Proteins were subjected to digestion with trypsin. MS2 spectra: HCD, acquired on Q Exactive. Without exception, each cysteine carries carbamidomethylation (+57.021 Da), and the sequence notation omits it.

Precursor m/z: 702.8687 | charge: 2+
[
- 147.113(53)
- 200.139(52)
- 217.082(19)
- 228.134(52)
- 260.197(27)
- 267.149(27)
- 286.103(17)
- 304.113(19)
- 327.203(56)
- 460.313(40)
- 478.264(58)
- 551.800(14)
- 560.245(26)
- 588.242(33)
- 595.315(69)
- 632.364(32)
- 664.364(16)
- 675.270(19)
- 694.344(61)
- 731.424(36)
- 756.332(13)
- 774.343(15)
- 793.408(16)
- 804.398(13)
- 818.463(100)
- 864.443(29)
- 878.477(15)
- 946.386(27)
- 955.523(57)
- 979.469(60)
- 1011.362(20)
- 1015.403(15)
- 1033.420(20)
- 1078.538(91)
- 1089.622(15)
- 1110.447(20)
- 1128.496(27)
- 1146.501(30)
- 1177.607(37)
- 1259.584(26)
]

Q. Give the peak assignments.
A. 200.139 a2; 228.134 b2; 327.203 b3; 664.364 y6; 793.408 y7; 864.443 y8; 979.469 y9; 1078.538 y10; 1177.607 y11

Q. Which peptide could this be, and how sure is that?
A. NLVVDAETTSSLR
Estimated confidence: 0.99
Competing matches: nothing close
Probably co-isolated: TDSFHSVGDSLLK (2+, m/z 703.35): 147.113 y1; 217.082 b2; 260.197 y2; 304.113 b3; 460.313 y4; 588.242 b5; 632.364 y6; 675.270 b6; 774.343 b7; 818.463 y8; 946.386 b9; 955.523 y9; 1033.420 b10; 1146.501 b11; 1259.584 b12